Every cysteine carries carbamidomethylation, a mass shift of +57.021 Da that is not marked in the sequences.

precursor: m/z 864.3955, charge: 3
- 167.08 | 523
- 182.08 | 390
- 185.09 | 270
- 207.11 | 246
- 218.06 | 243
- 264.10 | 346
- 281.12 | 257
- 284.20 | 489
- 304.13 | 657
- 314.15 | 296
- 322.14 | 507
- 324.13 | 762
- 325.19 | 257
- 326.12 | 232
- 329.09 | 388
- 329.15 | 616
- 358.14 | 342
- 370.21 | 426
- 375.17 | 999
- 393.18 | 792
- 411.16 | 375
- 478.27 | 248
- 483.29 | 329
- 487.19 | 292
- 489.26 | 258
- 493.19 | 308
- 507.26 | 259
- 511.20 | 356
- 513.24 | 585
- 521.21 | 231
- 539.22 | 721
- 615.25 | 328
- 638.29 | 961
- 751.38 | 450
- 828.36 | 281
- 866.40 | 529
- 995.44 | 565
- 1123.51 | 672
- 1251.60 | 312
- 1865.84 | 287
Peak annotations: 167.08 internal PS-H2O, 182.08 y1, 185.09 internal PS, 324.13 b3, 329.15 y2, 358.14 internal PME, 411.16 b4, 487.19 internal PMEE, 513.24 y4, 521.21 b5-H2O, 539.22 b5, 615.25 internal PMEEQ, 638.29 b6, 751.38 b7, 866.40 b8, 995.44 b9, 1123.51 b10, 1251.60 b11, 1865.84 b16
Sequence: DAHSQVLDEQKPMEEQVNPSFY
Chance of being right: 99%
Modified residues: none | Elemental formula: C112H167N29O40S | Error: +0.0 ppm | Backbone bonds with an ion: 13 of 21 | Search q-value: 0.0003 | From protein: Glutamate dehydrogenase (gdh-1, Q23621) | Protein's organism: Caenorhabditis elegans | Measured neutral mass: 2590.165 Da | Order taken from the database: D1-H3, P12-Q16, V17-N18, P19-S20

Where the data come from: The material is from Caenorhabditis elegans. Enzyme: chymotrypsin.